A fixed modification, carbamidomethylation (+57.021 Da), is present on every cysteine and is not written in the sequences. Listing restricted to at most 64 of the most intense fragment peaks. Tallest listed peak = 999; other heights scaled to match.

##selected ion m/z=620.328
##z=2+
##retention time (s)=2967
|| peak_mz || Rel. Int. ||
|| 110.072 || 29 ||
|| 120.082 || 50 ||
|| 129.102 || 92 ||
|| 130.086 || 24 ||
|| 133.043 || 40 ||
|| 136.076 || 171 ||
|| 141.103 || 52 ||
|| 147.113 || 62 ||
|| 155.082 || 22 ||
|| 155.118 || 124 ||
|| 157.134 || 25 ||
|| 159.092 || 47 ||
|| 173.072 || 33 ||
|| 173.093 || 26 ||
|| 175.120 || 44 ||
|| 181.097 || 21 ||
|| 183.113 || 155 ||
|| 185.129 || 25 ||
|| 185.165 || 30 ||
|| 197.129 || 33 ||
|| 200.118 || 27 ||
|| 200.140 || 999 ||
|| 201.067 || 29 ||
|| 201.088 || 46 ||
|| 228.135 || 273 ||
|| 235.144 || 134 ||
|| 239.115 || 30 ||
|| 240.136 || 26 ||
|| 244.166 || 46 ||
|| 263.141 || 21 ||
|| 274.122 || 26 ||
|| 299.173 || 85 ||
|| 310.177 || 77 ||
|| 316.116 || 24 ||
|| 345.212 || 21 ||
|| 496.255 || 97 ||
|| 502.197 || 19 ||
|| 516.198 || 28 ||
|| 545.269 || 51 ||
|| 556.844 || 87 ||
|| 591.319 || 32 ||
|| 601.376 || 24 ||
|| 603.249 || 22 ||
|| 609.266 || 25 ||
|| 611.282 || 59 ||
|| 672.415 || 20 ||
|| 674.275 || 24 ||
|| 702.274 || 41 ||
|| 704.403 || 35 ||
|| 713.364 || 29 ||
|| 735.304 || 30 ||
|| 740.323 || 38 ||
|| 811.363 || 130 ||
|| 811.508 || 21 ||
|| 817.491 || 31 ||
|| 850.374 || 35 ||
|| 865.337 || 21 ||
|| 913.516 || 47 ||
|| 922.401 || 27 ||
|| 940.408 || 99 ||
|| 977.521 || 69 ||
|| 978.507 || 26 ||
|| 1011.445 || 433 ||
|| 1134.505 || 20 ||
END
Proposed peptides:
1. VYCLIM[+15.9949]VTPK (90%)
Formula: C56H94N12O15S2
Explained intensity: 18%
Bonds covered: 7 of 9
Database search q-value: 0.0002
From protein: C1GALT1-specific chaperone 1 (c1galt1c1, E7FBK8)
Taxon: Danio rerio
Measured neutral mass: 1238.641 Da
Residues the ladder does not order: V1-Y2, M6-V7
Ion assignments: 136.076 (imm. Y) | 235.144 (a(2)) | 129.102 (y(1)-18) | 977.521 (y(8)) | 147.113 (y(1)) | 913.516 (y(8)-64) | 244.166 (y(2)) | 133.043 (imm. C(cam)) | 704.403 (y(6)) | 591.319 (y(5)) | 817.491 (y(7)) | 130.086 (y(1)-17) | 263.141 (b(2)) | 345.212 (y(3))
Likely interfering peptide: NIAEAEDWYK/2 at m/z 619.79, with 228.135 (b(2)) | 299.173 (b(3)) | 310.177 (y(2)) | 496.255 (y(3)) | 611.282 (y(4)) | 740.323 (y(5)) | 811.363 (y(6)) | 940.408 (y(7)) | 1011.445 (y(8))

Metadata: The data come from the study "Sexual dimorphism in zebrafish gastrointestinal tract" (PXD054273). The sample was taken from Danio rerio. Recorded for this sample: material: gastrointestinal tract. Protease: trypsin. The instrument was Q Exactive HF, and the fragmentation method was HCD.